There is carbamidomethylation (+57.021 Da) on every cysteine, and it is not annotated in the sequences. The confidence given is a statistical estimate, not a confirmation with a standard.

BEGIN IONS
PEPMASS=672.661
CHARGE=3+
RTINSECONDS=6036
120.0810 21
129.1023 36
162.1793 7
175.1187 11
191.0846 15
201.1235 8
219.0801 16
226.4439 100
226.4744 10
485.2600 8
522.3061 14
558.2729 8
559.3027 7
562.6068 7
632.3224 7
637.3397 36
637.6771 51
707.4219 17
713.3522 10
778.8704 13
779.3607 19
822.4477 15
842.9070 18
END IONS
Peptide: SMIKEVDEDFDGKLSFR (99%)
Mods: none
Chemical formula: C88H138N22O30S
Backbone bonds with an ion: 8 of 16
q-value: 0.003
Order not shown by the fragments: S1-M2, E5-D9, G12-K13, L14-F16
Assigned peaks: 120.08 -> Imm-F | 175.12 -> y_1 | 191.08 -> a_2 | 219.08 -> b_2 | 485.26 -> y_8(2+) | 522.31 -> y_4 | 707.42 -> y_6 | 778.87 -> y_13(2+) | 822.45 -> y_7 | 842.91 -> y_14(2+)

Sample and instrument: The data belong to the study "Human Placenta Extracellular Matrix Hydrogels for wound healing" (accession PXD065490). The sample was taken from Homo sapiens. Conditions of this sample: material: decellularized placental extracellular matrix. Digestion protease: trypsin. Measurements were performed with Orbitrap Exploris 480 as the instrument.